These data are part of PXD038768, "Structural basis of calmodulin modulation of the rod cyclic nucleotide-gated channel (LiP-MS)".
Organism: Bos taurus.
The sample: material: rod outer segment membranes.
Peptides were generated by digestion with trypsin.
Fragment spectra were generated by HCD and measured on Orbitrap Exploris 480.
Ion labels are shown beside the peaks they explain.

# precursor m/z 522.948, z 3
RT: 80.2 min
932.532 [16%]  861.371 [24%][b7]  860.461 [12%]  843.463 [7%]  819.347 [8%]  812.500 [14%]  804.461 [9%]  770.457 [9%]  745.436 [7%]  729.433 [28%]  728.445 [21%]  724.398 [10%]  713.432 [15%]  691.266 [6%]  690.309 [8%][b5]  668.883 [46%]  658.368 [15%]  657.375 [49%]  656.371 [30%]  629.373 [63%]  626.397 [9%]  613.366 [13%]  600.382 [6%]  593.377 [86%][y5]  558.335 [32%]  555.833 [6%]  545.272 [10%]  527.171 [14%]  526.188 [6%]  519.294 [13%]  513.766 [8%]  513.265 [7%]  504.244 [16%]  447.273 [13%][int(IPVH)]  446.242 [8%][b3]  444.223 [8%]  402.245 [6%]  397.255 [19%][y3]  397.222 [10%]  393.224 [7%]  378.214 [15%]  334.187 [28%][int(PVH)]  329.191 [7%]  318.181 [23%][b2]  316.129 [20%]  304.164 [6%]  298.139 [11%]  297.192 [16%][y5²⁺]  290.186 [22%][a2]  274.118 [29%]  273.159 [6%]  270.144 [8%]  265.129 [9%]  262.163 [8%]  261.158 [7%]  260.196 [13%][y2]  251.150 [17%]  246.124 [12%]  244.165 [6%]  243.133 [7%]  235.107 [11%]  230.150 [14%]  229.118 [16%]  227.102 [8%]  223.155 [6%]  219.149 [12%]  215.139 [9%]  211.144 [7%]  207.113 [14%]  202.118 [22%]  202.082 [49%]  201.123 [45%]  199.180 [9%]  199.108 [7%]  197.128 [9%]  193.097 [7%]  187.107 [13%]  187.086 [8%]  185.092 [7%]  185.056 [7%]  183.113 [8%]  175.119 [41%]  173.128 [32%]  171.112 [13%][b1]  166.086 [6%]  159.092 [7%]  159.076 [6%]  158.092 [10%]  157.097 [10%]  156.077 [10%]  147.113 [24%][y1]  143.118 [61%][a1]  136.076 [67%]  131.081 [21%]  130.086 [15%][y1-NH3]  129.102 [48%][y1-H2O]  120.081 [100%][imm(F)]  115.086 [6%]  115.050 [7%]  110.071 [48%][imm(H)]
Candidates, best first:
1) (cam)-LFQEDNGIPVHLK - 0.90
Molecular formula: C71H111N19O21 | Monoisotopic mass: 1565.8202 Da | Matched intensity: 32% | Precursor neutral mass: 1565.822 Da | Order not shown by the fragments: E4-D5, N6-G7, P9-V10